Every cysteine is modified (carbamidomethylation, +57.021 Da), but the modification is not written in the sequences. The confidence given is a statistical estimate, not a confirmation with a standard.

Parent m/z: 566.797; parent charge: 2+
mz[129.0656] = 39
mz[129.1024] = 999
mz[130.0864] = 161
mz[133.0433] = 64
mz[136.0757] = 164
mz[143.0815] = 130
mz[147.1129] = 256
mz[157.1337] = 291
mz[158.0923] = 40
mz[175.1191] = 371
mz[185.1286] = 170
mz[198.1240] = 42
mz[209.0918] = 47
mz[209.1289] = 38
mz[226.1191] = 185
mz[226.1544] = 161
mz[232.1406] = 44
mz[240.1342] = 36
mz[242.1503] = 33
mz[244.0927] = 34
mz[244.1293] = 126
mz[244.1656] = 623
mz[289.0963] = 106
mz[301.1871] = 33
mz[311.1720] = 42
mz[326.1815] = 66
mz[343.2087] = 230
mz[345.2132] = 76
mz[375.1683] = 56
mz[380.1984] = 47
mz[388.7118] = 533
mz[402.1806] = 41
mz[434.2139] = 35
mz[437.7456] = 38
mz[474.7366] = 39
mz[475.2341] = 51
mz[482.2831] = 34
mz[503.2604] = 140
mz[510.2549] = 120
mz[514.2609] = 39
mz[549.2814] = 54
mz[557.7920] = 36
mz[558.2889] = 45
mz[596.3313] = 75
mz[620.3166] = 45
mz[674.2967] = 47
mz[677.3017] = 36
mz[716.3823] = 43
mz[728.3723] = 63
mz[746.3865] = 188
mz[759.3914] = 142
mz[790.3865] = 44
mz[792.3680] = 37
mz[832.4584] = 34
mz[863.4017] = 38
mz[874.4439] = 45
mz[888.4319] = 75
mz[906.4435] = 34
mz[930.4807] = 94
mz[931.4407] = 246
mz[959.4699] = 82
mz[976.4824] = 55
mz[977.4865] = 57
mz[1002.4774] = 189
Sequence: LAGDYNRPAR
Probability correct: 99%
Could also be: n/a
PTMs: none
Molecular formula: C48H77N17O15
Monoisotopic mass: 1131.5785 Da
Backbone bonds with an ion: 6 of 9
From protein: Peptidase, M48 family (TDE_0410, Q73QN3)
Protein positions: 269-278
Taxon: Treponema denticola
Observed mass: 1131.579 Da
Stretches of unproven order: Y5-R7, P8-A9
Marked peaks:
mz[129.0656] = 39 <unassigned>
mz[129.1024] = 999 <unassigned>
mz[130.0864] = 161 <unassigned>
mz[133.0433] = 64 <unassigned>
mz[136.0757] = 164 <immonium Y>
mz[143.0815] = 130 <unassigned>
mz[147.1129] = 256 <unassigned>
mz[157.1337] = 291 <a2>
mz[158.0923] = 40 <y1-NH3>
mz[175.1191] = 371 <y1>
mz[185.1286] = 170 <b2>
mz[198.1240] = 42 <unassigned>
mz[209.0918] = 47 <unassigned>
mz[209.1289] = 38 <unassigned>
mz[226.1191] = 185 <unassigned>
mz[226.1544] = 161 <unassigned>
mz[232.1406] = 44 <unassigned>
mz[240.1342] = 36 <unassigned>
mz[242.1503] = 33 <b3>
mz[244.0927] = 34 <internal AGD>
mz[244.1293] = 126 <unassigned>
mz[244.1656] = 623 <unassigned>
mz[289.0963] = 106 <unassigned>
mz[301.1871] = 33 <unassigned>
mz[311.1720] = 42 <unassigned>
mz[326.1815] = 66 <y3-NH3>
mz[343.2087] = 230 <y3>
mz[345.2132] = 76 <unassigned>
mz[375.1683] = 56 <unassigned>
mz[380.1984] = 47 <y6-NH3^2>
mz[388.7118] = 533 <y6^2>
mz[402.1806] = 41 <unassigned>
mz[434.2139] = 35 <internal YNR>
mz[437.7456] = 38 <unassigned>
mz[474.7366] = 39 <y8^2>
mz[475.2341] = 51 <unassigned>
mz[482.2831] = 34 <y4-NH3>
mz[503.2604] = 140 <unassigned>
mz[510.2549] = 120 <y9^2>
mz[514.2609] = 39 <unassigned>
mz[549.2814] = 54 <unassigned>
mz[557.7920] = 36 <parent-H2O^2>
mz[558.2889] = 45 <parent-NH3^2>
mz[596.3313] = 75 <y5-NH3>
mz[620.3166] = 45 <unassigned>
mz[674.2967] = 47 <unassigned>
mz[677.3017] = 36 <unassigned>
mz[716.3823] = 43 <unassigned>
mz[728.3723] = 63 <unassigned>
mz[746.3865] = 188 <unassigned>
mz[759.3914] = 142 <y6-NH3>
mz[790.3865] = 44 <b7>
mz[792.3680] = 37 <unassigned>
mz[832.4584] = 34 <unassigned>
mz[863.4017] = 38 <unassigned>
mz[874.4439] = 45 <unassigned>
mz[888.4319] = 75 <unassigned>
mz[906.4435] = 34 <unassigned>
mz[930.4807] = 94 <unassigned>
mz[931.4407] = 246 <y8-NH3>
mz[959.4699] = 82 <unassigned>
mz[976.4824] = 55 <unassigned>
mz[977.4865] = 57 <unassigned>
mz[1002.4774] = 189 <y9-NH3>

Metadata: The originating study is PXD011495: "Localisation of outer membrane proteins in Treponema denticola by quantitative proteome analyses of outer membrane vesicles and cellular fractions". This sample is of Treponema denticola ATCC 35405 origin. Experimental condition: strain: ATCC 35405. Peptides were produced with trypsin as the protease. Analysis was carried out on Q Exactive.